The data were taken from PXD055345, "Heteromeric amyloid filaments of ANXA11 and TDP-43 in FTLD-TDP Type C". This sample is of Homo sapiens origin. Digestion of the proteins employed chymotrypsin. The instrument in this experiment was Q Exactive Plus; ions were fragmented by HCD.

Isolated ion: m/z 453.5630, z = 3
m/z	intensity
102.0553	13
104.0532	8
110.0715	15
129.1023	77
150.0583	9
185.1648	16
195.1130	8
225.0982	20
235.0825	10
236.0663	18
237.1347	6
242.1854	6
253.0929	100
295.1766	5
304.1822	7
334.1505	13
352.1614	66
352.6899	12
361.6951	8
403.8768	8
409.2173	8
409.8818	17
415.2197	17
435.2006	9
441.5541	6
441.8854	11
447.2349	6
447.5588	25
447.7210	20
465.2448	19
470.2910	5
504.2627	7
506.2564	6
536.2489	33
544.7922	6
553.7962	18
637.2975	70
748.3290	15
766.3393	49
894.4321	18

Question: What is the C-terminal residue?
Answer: That is methionine (M).

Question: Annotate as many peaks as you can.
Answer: 102.06 imm(E), 104.05 imm(M), 110.07 imm(H), 150.06 y1+, 225.10 a2+, 235.08 b2-H2O+, 237.13 HV internal, 242.19 IK internal, 253.09 b2+, 334.15 b3-H2O+, 352.16 b3+, 352.69 b6-H2O++, 361.70 b6++, 415.22 y10+++, 435.20 y3+, 447.23 b4-H2O+, 447.56 parent-H2O+++, 447.72 y7++, 465.24 b4+, 504.26 y8++, 536.25 y4+, 544.79 y9-H2O++, 553.80 y9++, 637.30 y5+, 748.33 y6-H2O+, 766.34 y6+, 894.43 y7+

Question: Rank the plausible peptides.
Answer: DHVIKETTREM
Assignment confidence: near certain